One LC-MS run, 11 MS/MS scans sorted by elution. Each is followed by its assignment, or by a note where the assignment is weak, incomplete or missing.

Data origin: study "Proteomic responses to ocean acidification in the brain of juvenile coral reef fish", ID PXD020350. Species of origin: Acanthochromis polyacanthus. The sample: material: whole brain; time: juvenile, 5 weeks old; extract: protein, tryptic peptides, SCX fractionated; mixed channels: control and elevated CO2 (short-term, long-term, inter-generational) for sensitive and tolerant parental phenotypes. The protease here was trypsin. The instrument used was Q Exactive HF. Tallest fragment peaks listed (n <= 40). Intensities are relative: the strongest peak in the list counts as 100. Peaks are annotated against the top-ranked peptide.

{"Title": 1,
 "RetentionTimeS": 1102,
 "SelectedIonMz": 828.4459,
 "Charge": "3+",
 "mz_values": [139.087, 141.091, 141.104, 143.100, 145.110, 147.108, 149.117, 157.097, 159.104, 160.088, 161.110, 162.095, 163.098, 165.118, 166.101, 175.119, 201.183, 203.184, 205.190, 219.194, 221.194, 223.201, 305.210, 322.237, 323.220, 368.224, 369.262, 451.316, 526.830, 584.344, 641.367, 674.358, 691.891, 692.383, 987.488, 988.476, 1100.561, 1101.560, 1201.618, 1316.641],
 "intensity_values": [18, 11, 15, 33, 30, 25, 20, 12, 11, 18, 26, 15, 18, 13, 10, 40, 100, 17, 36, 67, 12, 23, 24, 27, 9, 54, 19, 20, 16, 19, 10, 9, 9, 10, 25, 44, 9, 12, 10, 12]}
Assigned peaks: 175.12 (y1+ +R), 674.36 (y5+), 988.48 (y8+ +GQE), 1101.56 (y9+ +I), 1316.64 (y11+ +NT), 369.26 (b1++ +[iTRAQ8plex]-K[iTRAQ8plex]), 526.83 (b4++ +LSD), 584.34 (b5++ +D), 641.37 (b6++ +N), 691.89 (b7++ +T), 305.21 (whole tag)
Leading candidate: [iTRAQ8plex]-K[iTRAQ8plex]LSDDNTIGQEEIQQ[Deamidated]R
Confidence: 50%
Competing matches: [iTRAQ8plex]-K[iTRAQ8plex]LSDDNTIGQEEIQ[Deamidated]QR (25%); [iTRAQ8plex]-K[iTRAQ8plex]LSDDNTIGQEEIQQR isolated at M+1 (5%); [iTRAQ8plex]-K[iTRAQ8plex]LSDDN[Deamidated]TIGQEEIQQR (5%); anything else (15%)

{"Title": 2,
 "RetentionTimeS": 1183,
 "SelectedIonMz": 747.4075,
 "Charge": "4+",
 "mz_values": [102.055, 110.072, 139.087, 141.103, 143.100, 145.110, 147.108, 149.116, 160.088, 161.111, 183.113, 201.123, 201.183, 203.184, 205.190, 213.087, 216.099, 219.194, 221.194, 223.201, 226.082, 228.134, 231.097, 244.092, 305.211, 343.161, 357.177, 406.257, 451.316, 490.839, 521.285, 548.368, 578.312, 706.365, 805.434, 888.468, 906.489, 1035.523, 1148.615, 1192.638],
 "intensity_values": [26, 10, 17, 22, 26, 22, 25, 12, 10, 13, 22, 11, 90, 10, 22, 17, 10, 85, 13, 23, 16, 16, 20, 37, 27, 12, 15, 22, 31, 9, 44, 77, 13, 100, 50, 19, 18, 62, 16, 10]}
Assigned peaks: 451.32 (y1+ +K[iTRAQ8plex]), 548.37 (y2+ +P), 490.84 (y3++ +K[iTRAQ8plex]), 406.26 (b1+ +[iTRAQ8plex]-T), 521.29 (b2+ +D), 578.31 (b3+ +G), 706.37 (b4+ +Q), 805.43 (b5+ +V), 906.49 (b6+ +T), 1035.52 (b7+ +E), 1148.62 (b8+ +L), 888.47 (b6-H2O+), 183.11 (internal-VT-H2O), 201.12 (internal-VT), 213.09 (internal-TE-H2O), 216.10 (internal-NE-CO), 226.08 (internal-NE-H2O), 228.13 (internal-QV), 231.10 (internal-TE), 244.09 (internal-NE), 343.16 (internal-NEV), 357.18 (internal-ELN), 102.06 (imm(E)), 305.21 (whole tag)
Leading candidate: [iTRAQ8plex]-TDGQVTELNEVATN[Deamidated]NDK[iTRAQ8plex]PK[iTRAQ8plex]
Confidence: 30%
Competing matches: [iTRAQ8plex]-TDGQVTELNEVATNN[Deamidated]DK[iTRAQ8plex]PK[iTRAQ8plex] (25%); [iTRAQ8plex]-TDGQVTELN[Deamidated]EVATNNDK[iTRAQ8plex]PK[iTRAQ8plex] (25%); [iTRAQ8plex]-TDGQVTELNEVATNNDK[iTRAQ8plex]PK[iTRAQ8plex] isolated at M+1 (15%)

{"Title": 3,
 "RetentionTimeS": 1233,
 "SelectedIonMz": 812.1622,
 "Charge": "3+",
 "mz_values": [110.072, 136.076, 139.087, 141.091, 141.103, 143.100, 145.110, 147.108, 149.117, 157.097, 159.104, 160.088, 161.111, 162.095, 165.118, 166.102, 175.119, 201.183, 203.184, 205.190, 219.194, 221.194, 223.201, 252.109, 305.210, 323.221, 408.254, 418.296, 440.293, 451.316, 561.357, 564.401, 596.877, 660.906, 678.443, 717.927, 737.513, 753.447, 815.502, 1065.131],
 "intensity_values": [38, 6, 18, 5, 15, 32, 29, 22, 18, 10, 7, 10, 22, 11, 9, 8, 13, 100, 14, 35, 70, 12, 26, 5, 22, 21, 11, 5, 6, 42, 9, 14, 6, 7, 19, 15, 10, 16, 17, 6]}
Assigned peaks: 451.32 (y1+ +K[iTRAQ8plex]), 564.40 (y2+ +I), 678.44 (y3+ +N), 815.50 (y4+ +H), 408.25 (y4++), 737.51 (b1+ +[iTRAQ8plex]-K[iTRAQ8plex]), 440.29 (b3++ +AA), 561.36 (b5++ +LE), 596.88 (b6++ +A), 660.91 (b7++ +Q), 717.93 (b8++ +N), 753.45 (b9++ +A), 110.07 (imm(H)), 305.21 (whole tag)
Leading candidate: [iTRAQ8plex]-K[iTRAQ8plex]AALEAQNALHNIK[iTRAQ8plex] isolated at M+1
Confidence: 99%
Stretches of unproven order: L4-E5

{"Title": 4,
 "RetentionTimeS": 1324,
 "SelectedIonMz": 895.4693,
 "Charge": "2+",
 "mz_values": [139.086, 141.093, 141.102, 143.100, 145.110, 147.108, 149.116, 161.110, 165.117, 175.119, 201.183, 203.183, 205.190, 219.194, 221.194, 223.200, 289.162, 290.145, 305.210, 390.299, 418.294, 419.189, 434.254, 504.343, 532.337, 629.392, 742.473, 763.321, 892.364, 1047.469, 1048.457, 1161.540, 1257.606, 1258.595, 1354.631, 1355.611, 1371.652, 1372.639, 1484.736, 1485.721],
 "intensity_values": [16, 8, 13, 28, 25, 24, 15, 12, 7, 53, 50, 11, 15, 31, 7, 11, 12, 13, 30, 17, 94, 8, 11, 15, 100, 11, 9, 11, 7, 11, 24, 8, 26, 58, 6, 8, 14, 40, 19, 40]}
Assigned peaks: 175.12 (y1+ +R), 290.15 (y2+ +N[Deamidated]), 419.19 (y3+ +E), 763.32 (y6+ +NTE), 892.36 (y7+ +E), 1048.46 (y9+ +GV), 1161.54 (y10+ +I), 1258.60 (y11+ +P), 1372.64 (y12+ +N), 418.29 (b1+ +[iTRAQ8plex]-L), 532.34 (b2+ +N), 629.39 (b3+ +P), 742.47 (b4+ +I), 1354.63 (y12-H2O+), 1355.61 (y12-NH3+), 390.30 (a1+), 504.34 (a2+), 305.21 (whole tag)
Leading candidate: [iTRAQ8plex]-LNPIGVENTEEN[Deamidated]R
Confidence: 98%
Mass error: +4.5 ppm
Stretches of unproven order: G5-V6, N8-E10

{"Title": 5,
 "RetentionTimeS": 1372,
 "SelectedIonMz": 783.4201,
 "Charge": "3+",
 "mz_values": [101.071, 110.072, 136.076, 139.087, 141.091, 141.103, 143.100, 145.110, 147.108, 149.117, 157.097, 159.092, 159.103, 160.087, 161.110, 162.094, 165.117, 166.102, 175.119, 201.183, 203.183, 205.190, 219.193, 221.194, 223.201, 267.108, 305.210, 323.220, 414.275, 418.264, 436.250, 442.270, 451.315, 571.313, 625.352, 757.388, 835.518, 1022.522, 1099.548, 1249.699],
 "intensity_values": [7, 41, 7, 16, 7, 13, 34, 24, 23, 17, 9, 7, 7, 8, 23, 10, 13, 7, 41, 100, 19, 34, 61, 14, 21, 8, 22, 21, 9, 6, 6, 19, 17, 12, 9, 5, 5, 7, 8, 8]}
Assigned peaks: 175.12 (y1+ +R), 835.52 (y4+ +LK[iTRAQ8plex]D), 418.26 (y4++), 1249.70 (y8+), 625.35 (y8++), 442.27 (b1+ +[iTRAQ8plex]-H), 571.31 (b2+ +E), 757.39 (b3+ +W), 1099.55 (b6+ +QVN[Deamidated]), 414.28 (a1+), 101.07 (imm(Q)), 110.07 (imm(H)), 159.09 (imm(W)), 305.21 (whole tag)
Leading candidate: [iTRAQ8plex]-HEWQVN[Deamidated]GLEDLK[iTRAQ8plex]DR
Confidence: 70%
Competing matches: anything else (30%)

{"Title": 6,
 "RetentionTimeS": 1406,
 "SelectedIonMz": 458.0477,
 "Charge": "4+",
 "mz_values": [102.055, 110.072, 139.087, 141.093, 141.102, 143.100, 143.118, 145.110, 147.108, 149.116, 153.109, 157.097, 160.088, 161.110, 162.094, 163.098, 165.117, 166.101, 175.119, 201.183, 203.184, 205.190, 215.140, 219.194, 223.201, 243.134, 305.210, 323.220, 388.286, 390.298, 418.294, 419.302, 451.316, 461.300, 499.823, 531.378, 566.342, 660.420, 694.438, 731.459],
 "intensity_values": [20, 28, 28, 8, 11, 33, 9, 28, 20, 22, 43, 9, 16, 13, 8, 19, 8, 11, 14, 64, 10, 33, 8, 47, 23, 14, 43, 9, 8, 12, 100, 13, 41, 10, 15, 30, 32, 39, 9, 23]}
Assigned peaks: 451.32 (y1+ +K[iTRAQ8plex]), 566.34 (y2+ +D), 499.82 (y3++ +K[iTRAQ8plex]), 418.29 (b1+ +[iTRAQ8plex]-I), 531.38 (b2+ +L), 660.42 (b3+ +E), 731.46 (b4+ +A), 390.30 (a1+), 102.06 (imm(E)), 305.21 (whole tag)
Leading candidate: [iTRAQ8plex]-ILEAVK[iTRAQ8plex]DK[iTRAQ8plex] isolated at M+1
Confidence: 99%
Stretches of unproven order: none

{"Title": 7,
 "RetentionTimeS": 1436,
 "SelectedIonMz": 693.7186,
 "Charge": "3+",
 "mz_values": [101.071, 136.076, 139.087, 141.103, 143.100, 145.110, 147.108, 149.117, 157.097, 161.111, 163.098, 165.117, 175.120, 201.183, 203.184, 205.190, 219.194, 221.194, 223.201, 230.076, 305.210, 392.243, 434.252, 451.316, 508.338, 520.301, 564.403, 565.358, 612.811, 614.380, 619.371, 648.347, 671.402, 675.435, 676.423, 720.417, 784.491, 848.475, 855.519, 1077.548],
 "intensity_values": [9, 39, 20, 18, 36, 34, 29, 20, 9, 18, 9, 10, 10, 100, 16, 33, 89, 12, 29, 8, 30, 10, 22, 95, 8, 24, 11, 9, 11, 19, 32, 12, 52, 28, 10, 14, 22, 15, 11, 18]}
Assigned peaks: 451.32 (y1+ +K[iTRAQ8plex]), 614.38 (y2+ +Y), 671.40 (y3+ +G), 784.49 (y4+ +L), 855.52 (y5+ +A), 392.24 (b1+ +[iTRAQ8plex]-S), 520.30 (b2+ +Q), 619.37 (b3+ +V), 720.42 (b4+ +T), 848.48 (b5+ +Q), 1077.55 (b7+ +NN[Deamidated]), 101.07 (imm(Q)), 136.08 (imm(Y)), 305.21 (whole tag)
Leading candidate: [iTRAQ8plex]-SQVTQNN[Deamidated]FALGYK[iTRAQ8plex]
Confidence: 60%
Competing matches: [iTRAQ8plex]-SQVTQN[Deamidated]NFALGYK[iTRAQ8plex] (40%)

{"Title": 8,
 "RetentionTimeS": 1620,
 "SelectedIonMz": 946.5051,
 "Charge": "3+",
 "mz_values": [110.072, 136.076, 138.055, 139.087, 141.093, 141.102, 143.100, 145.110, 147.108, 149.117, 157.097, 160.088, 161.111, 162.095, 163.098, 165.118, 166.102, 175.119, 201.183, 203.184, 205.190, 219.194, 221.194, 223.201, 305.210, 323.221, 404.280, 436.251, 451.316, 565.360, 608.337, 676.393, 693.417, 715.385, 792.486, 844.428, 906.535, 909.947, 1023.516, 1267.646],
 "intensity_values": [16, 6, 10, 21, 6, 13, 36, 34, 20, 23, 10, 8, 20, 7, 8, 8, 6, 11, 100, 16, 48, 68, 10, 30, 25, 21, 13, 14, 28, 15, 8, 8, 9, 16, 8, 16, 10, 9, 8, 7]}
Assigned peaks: 451.32 (y1+ +K[iTRAQ8plex]), 565.36 (y2+ +N), 693.42 (y3+ +Q), 792.49 (y4+ +V), 906.54 (y5+ +N), 436.25 (b1+ +[iTRAQ8plex]-M), 608.34 (b5++), 715.39 (b7++ +VD), 844.43 (b9++ +EQ[Deamidated]), 909.95 (b10++ +M), 1023.52 (b12++ +LN), 676.39 (y3-NH3+), 305.21 (whole tag)
Leading candidate: [iTRAQ8plex]-MSMK[iTRAQ8plex]EVDEQ[Deamidated]MLNVQNK[iTRAQ8plex]
Confidence: 95%
Mass error: +1.2 ppm
Stretches of unproven order: S2-E5, V6-D7, E8-Q9

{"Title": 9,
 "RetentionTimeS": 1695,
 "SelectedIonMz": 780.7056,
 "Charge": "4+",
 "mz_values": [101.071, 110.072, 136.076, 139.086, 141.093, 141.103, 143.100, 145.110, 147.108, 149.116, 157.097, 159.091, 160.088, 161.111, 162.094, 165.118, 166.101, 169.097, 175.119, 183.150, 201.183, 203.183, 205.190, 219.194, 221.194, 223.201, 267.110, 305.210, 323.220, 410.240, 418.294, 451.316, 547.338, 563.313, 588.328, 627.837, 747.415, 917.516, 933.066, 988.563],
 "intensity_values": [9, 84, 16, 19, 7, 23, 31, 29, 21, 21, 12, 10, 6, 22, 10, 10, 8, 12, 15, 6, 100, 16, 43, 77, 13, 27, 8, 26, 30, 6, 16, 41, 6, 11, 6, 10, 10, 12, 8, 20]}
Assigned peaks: 451.32 (y1+ +K[iTRAQ8plex]), 933.07 (y12++), 418.29 (b1+ +[iTRAQ8plex]-L), 547.34 (b2+ +E), 747.42 (b4+ +AE), 917.52 (b6+ +LG), 988.56 (b7+ +A), 563.31 (b8++ +H), 627.84 (b9++ +E), 410.24 (internal-PAIQ), 101.07 (imm(Q)), 110.07 (imm(H)), 305.21 (whole tag)
Leading candidate: [iTRAQ8plex]-LEAELGAHEPAIQSVLDTGK[iTRAQ8plex]K[iTRAQ8plex] isolated at M+1
Confidence: 90%
Stretches of unproven order: A3-E4, L5-G6, P10-K20

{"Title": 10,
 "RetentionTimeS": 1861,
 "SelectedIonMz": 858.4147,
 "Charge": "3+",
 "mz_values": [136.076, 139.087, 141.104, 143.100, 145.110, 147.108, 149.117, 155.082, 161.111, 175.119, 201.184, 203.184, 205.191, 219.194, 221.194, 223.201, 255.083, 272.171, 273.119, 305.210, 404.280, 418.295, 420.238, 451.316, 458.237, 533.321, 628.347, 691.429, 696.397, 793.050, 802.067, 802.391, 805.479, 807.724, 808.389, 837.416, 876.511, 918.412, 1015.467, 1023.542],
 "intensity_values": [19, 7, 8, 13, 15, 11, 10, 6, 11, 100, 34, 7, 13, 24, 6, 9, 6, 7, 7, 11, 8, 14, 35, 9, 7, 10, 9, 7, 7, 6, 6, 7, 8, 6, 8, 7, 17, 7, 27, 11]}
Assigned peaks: 175.12 (y1+ +R), 918.41 (y8+), 1015.47 (y9+ +P), 418.30 (b1+ +[iTRAQ8plex]-L), 691.43 (b4+ +SSV), 805.48 (b6+ +GG), 876.51 (b7+ +A), 1023.54 (b8+ +M[Oxidation]), 136.08 (imm(Y)), 305.21 (whole tag)
Leading candidate: [iTRAQ8plex]-LSSVGGAM[Oxidation]VQ[Deamidated]SGYPGFSYMSAR
Confidence: 50%
Competing matches: [iTRAQ8plex]-LSSVGGAM[Oxidation]VQSGYPGFSYMSAR isolated at M+1 (40%)

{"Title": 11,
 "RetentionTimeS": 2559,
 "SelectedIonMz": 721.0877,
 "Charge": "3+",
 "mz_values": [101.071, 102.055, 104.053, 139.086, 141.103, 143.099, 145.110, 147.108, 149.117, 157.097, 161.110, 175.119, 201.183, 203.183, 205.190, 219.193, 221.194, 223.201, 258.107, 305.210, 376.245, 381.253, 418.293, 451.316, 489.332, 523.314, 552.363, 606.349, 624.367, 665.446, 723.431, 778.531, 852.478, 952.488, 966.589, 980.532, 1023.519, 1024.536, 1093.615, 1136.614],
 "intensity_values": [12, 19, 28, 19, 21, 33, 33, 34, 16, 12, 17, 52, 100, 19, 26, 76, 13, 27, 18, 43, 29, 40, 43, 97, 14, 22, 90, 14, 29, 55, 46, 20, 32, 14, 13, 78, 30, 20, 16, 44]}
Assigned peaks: 451.32 (y1+ +K[iTRAQ8plex]), 552.36 (y2+ +T), 665.45 (y3+ +L), 778.53 (y4+ +L), 966.59 (y6+ +GM), 376.25 (b1+ +[iTRAQ8plex]-A), 523.31 (b2+ +F), 624.37 (b3+ +T), 723.43 (b4+ +V), 852.48 (b5+ +E), 980.53 (b6+ +Q), 1093.62 (b7+ +I), 381.25 (y4-NH3++), 606.35 (b3-H2O+), 258.11 (internal-EQ), 101.07 (imm(Q)), 102.06 (imm(E)), 104.05 (imm(M)), 305.21 (whole tag)
Leading candidate: [iTRAQ8plex]-AFTVEQITGMLLTK[iTRAQ8plex] isolated at M+1
Confidence: 99%
Stretches of unproven order: G9-M10